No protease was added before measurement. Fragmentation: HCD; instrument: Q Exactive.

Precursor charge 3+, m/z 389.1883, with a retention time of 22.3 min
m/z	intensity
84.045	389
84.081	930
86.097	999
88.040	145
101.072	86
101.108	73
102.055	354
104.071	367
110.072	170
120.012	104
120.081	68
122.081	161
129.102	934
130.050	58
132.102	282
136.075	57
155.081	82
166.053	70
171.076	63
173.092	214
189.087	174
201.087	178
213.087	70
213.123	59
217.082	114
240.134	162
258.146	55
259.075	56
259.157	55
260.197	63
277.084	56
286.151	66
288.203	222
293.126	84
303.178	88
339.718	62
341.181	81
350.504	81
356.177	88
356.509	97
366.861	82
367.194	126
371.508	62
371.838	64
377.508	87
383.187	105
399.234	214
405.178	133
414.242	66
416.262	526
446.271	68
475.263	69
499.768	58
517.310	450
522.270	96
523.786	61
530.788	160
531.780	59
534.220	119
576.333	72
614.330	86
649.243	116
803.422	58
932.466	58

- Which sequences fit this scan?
  1. KEM[+15.9949]EDTQRL (prob. 0.99)

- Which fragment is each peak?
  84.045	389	imm(E-H2O)
84.081	930	imm(K-NH3)
86.097	999	imm(L/I)
88.040	145	imm(D)
101.072	86	imm(Q)
101.108	73	a1
102.055	354	imm(E)
104.071	367	unknown
110.072	170	unknown
120.012	104	unknown
120.081	68	unknown
122.081	161	unknown
129.102	934	unknown
130.050	58	unknown
132.102	282	y1
136.075	57	unknown
155.081	82	unknown
166.053	70	unknown
171.076	63	unknown
173.092	214	unknown
189.087	174	unknown
201.087	178	unknown
213.087	70	unknown
213.123	59	unknown
217.082	114	unknown
240.134	162	b2-H2O
258.146	55	b2
259.075	56	unknown
259.157	55	y4²⁺
260.197	63	unknown
277.084	56	unknown
286.151	66	unknown
288.203	222	y2
293.126	84	unknown
303.178	88	unknown
339.718	62	unknown
341.181	81	b3-CH4SO
350.504	81	unknown
356.177	88	unknown
356.509	97	unknown
366.861	82	unknown
367.194	126	unknown
371.508	62	unknown
371.838	64	unknown
377.508	87	unknown
383.187	105	parent-H2O³⁺
399.234	214	y3-NH3
405.178	133	b3
414.242	66	unknown
416.262	526	y3
446.271	68	unknown
475.263	69	unknown
499.768	58	unknown
517.310	450	y4
522.270	96	unknown
523.786	61	unknown
530.788	160	unknown
531.780	59	unknown
534.220	119	b4
576.333	72	unknown
614.330	86	y5-H2O
649.243	116	b5
803.422	58	unknown
932.466	58	unknown

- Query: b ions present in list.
  b2, b3, b4 and b5.